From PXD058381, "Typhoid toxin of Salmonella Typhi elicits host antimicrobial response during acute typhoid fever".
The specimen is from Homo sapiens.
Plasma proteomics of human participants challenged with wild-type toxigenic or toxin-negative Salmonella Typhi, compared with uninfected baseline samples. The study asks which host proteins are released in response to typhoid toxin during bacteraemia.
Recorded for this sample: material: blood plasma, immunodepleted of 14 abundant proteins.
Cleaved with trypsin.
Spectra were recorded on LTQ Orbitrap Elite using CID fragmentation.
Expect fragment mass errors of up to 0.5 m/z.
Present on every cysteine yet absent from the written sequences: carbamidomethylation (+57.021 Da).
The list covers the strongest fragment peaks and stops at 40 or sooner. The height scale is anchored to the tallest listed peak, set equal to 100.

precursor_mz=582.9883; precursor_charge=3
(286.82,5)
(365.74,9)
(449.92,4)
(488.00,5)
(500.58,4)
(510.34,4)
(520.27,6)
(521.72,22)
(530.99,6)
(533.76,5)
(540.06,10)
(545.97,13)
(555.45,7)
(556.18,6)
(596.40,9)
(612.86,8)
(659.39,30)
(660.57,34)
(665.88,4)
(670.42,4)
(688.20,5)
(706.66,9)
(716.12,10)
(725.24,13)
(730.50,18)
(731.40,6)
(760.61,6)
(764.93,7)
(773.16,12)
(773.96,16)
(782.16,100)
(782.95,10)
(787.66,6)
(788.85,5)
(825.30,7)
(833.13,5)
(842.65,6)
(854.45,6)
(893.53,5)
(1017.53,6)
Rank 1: AINEKLGQYASPTAKR, 0.99
Modified residues: none; Formula: C76H127N23O24; Calculated monoisotopic mass: 1745.9424 Da; Bond coverage: 9 of 15; Precursor neutral mass: 1745.943 Da; Residues whose order the peaks leave open: A1-I2, G7-Q8, P12-R16
Assignments: 286.82: y5^2, 365.74: y7^2, 521.72: y14^3, 540.06: y10^2, 556.18: b5, 596.40: y11^2, 659.39: y6, 660.57: y12^2, 716.12: y13-H2O^2, 725.24: y13^2, 730.50: y7, 731.40: y7+i, 773.16: y14-H2O^2, 782.16: y14^2, 854.45: b8, 893.53: y8, 1017.53: b9